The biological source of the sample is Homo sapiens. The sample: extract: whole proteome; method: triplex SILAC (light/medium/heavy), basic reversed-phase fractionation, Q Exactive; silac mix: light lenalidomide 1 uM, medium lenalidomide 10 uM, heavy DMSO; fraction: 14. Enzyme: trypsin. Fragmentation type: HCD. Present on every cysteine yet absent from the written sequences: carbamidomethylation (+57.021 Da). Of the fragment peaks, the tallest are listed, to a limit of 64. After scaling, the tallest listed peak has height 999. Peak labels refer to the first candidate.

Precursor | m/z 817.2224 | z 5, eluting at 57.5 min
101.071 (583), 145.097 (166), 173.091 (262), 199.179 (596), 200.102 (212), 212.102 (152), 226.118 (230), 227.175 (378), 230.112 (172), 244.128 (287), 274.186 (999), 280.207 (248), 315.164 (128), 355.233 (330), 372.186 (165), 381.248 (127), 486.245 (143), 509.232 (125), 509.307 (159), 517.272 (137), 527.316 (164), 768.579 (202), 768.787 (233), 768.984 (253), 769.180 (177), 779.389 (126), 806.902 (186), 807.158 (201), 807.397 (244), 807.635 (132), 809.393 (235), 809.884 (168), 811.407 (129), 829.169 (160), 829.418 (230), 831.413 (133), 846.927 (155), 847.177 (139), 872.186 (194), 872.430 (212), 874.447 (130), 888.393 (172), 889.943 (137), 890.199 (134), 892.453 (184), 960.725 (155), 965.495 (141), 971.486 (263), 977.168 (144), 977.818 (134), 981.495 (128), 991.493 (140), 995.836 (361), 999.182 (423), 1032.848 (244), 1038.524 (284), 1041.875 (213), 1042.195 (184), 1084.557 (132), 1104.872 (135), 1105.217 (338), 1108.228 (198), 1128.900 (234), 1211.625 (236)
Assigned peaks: 274.19 y2+ +VR; 517.27 y4+ +QD; 991.49 y16++; 995.84 y27+++; 1038.52 y28+++ +Q; 1104.87 y30+++ +AQ; 227.18 b2+ +LL; 355.23 b3+ +Q; 527.32 b5+ +TA; 1211.63 b13+; 831.41 b17++; 372.19 y3-NH3+; 509.31 b5-H2O+; 199.18 a2+; 226.12 int. TAA-H2O; 244.13 int. TAA; 315.16 int. AATA; 101.07 imm. Q; 1105.22 y30+++ M+1
Candidate: LLQTAATAAQQGGQANHPTAAVVTEKQQMLEQHLQDVR - strong
Formula: C172H285N55O58S; Share of listed intensity explained: 41%; Bond coverage: 11 of 37; Protein: Signal transducer and activator of transcription 3 (STAT3, P40763); Location: 115-152; Species: Homo sapiens; Neutral mass: 4081.076 Da; Residues whose order the peaks leave open: T4-A5, A6-A8, A9-Q10, Q14-H17, P18-V22, V23-L34, Q35-D36, V37-R38